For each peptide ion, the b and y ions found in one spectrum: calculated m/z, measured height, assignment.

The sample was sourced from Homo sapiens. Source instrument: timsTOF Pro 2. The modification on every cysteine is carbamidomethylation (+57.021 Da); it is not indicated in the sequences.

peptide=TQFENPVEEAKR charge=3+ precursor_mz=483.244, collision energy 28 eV
```text
moz = 303.214; height = 661; id = y2,
moz = 374.251; height = 700; id = y3,
moz = 377.182; height = 791; id = b3,
moz = 414.732; height = 709; id = y7^2,
moz = 471.754; height = 999; id = y8^2,
moz = 503.294; height = 558; id = y4,
moz = 506.225; height = 199; id = b4,
moz = 536.275; height = 895; id = y9^2,
moz = 609.809; height = 493; id = y10^2,
moz = 620.267; height = 459; id = b5,
moz = 632.336; height = 700; id = y5,
moz = 717.320; height = 523; id = b6,
moz = 731.405; height = 515; id = y6,
moz = 816.389; height = 277; id = b7,
moz = 828.457; height = 904; id = y7,
moz = 942.500; height = 510; id = y8
```

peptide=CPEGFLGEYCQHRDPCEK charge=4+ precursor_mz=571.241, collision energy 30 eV
```text
moz = 258.091; height = 518; id = b2,
moz = 387.133; height = 527; id = b3,
moz = 436.186; height = 296; id = y3,
moz = 444.155; height = 478; id = b4,
moz = 533.239; height = 697; id = y4,
moz = 535.246; height = 752; id = y8^2,
moz = 591.223; height = 999; id = b5,
moz = 615.261; height = 582; id = y9^2,
moz = 648.266; height = 449; id = y5,
moz = 696.793; height = 908; id = y10^2,
moz = 704.307; height = 589; id = b6,
moz = 761.314; height = 472; id = y11^2,
moz = 761.329; height = 85; id = b7,
moz = 789.825; height = 446; id = y12^2,
moz = 804.367; height = 166; id = y6,
moz = 846.367; height = 316; id = y13^2,
moz = 941.426; height = 329; id = y7,
moz = 948.412; height = 342; id = y15^2,
moz = 1069.484; height = 280; id = y8,
moz = 1213.465; height = 257; id = b10
```

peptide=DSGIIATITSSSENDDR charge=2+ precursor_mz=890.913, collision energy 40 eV
```text
moz = 260.088; height = 734; id = b3,
moz = 373.172; height = 728; id = b4,
moz = 486.256; height = 638; id = b5,
moz = 519.216; height = 481; id = y4,
moz = 557.293; height = 662; id = b6,
moz = 648.258; height = 614; id = y5,
moz = 658.341; height = 752; id = b7,
moz = 735.290; height = 842; id = y6,
moz = 771.425; height = 963; id = b8,
moz = 822.322; height = 999; id = y7,
moz = 872.472; height = 927; id = b9,
moz = 909.354; height = 885; id = y8,
moz = 959.504; height = 463; id = b10,
moz = 1010.402; height = 608; id = y9,
moz = 1123.486; height = 319; id = y10,
moz = 1224.534; height = 523; id = y11,
moz = 1295.571; height = 349; id = y12,
moz = 1408.655; height = 427; id = y13
```

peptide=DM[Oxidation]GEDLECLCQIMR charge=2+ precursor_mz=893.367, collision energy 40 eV
```text
moz = 263.070; height = 444; id = b2,
moz = 306.159; height = 388; id = y2,
moz = 320.091; height = 691; id = b3,
moz = 419.243; height = 482; id = y3,
moz = 547.302; height = 999; id = y4,
moz = 564.161; height = 593; id = b5,
moz = 677.245; height = 232; id = b6,
moz = 707.333; height = 441; id = y5,
moz = 806.287; height = 391; id = b7,
moz = 820.417; height = 327; id = y6,
moz = 980.447; height = 482; id = y7,
moz = 1222.574; height = 581; id = y9,
moz = 1337.601; height = 190; id = y10
```

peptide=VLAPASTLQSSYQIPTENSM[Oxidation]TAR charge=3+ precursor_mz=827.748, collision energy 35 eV
```text
moz = 452.287; height = 879; id = b5,
moz = 511.732; height = 293; id = y9^2,
moz = 568.274; height = 969; id = y10^2,
moz = 695.314; height = 491; id = y6,
moz = 800.867; height = 999; id = y14^2,
moz = 824.357; height = 885; id = y7,
moz = 968.541; height = 520; id = b10,
moz = 1022.457; height = 820; id = y9,
moz = 1055.573; height = 568; id = b11,
moz = 1135.541; height = 371; id = y10,
moz = 1346.695; height = 790; id = b13
```

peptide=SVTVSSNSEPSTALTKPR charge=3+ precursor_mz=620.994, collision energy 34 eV
```text
moz = 485.788; height = 999; id = y9^2,
moz = 614.398; height = 691; id = y5,
moz = 737.878; height = 805; id = y14^2,
moz = 837.936; height = 788; id = y16^2,
moz = 887.471; height = 480; id = y17^2,
moz = 970.568; height = 480; id = y9,
moz = 1186.643; height = 582; id = y11
```